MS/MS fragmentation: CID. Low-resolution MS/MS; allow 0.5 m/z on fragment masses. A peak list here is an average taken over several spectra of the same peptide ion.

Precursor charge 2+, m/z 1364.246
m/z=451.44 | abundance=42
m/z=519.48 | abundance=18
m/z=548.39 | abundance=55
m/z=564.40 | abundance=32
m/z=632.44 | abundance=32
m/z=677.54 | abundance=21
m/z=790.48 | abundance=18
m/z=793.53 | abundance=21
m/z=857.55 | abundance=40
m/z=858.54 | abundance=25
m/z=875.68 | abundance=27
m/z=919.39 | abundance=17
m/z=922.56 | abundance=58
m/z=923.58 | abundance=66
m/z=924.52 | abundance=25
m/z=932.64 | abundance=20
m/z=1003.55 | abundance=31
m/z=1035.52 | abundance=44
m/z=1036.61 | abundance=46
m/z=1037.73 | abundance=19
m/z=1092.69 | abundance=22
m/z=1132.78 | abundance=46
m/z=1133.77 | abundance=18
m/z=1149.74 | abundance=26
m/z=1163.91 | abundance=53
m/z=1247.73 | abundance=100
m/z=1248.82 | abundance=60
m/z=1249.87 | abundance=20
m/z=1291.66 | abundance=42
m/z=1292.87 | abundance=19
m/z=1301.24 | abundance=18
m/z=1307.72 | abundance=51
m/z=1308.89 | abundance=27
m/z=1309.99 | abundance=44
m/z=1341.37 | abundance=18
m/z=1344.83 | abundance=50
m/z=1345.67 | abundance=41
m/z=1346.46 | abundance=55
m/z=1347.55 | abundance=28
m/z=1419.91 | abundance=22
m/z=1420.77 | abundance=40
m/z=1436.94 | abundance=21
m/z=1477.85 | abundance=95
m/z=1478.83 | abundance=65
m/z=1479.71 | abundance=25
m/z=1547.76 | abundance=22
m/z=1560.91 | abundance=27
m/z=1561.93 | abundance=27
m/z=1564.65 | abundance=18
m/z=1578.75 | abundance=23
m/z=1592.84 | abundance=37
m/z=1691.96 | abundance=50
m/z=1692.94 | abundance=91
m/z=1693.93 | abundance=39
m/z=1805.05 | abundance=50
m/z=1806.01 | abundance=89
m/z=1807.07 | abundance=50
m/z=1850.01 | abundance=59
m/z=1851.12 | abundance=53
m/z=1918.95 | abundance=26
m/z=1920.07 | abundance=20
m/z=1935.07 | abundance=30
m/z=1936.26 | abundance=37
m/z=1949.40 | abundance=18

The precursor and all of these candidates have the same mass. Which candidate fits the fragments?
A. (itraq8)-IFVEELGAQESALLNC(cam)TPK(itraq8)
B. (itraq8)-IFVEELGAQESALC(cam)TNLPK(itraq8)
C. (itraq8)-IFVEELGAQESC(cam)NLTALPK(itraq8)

The peptide is (itraq8)-IFVEELGAQESALLNC(cam)TPK(itraq8) (A). A count of matched b and y ions gives 22 for A, 19 for B and 15 for C.

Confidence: 99%
Peak identities:
1692.94 y13
1806.01 y14
923.58 y5
922.56 b5
548.39 y2
1307.72 y9
1807.07 y14 isotope
1805.05 b14
1691.96 b13
1036.61 y6
1035.52 b6
451.44 y1
1291.66 b9
1420.77 b10
1693.93 y13 isotope
1936.26 y15 isotope
632.44 y3-NH3
1935.07 y15
1308.89 y9 isotope
1561.93 b12-H2O isotope
1560.91 b12-H2O
1149.74 y7
1918.95 b15
924.52 y5 isotope
1578.75 b12
1092.69 b7
1547.76 y11-NH3
1436.94 y10
793.53 b4
1920.07 b15 isotope
1037.73 y6 isotope